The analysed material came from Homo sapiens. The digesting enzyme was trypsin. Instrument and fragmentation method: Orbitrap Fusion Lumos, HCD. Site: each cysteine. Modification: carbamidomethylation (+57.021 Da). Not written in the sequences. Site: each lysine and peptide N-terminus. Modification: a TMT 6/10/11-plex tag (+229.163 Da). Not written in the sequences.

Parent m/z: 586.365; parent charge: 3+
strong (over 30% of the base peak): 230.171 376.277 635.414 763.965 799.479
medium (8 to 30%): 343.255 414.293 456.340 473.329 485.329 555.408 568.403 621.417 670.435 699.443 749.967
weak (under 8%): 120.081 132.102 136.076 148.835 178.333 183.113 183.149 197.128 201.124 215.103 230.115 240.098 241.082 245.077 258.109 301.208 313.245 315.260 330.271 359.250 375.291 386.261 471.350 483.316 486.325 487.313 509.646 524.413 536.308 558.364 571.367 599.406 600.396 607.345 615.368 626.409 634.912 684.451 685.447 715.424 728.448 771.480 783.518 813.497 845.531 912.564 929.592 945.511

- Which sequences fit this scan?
    IIVDELKQEVI (secure)

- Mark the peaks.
  635.414: b7 2+; 763.965: b9 2+; 799.479: b5; 230.171: intact tag; 699.443: b8 2+; 670.435: b4; 456.340: b2; 555.408: b3; 343.255: b1; 615.368: internal KQE; 626.409: b7-H2O 2+; 813.497: b10 2+; 315.260: a1; 132.102: y1; 728.448: internal ELKQ; 912.564: b6; 600.396: internal ELK; 845.531: y5; 715.424: internal DELK; 771.480: a5; 599.406: internal LKQ

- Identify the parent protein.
  Small ribosomal subunit protein RACK1 (RACK1, P63244), residues 265 to 275.

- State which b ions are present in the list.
  b1, b2, b3, b4, b5, b6, b7, b8, b9 and b10.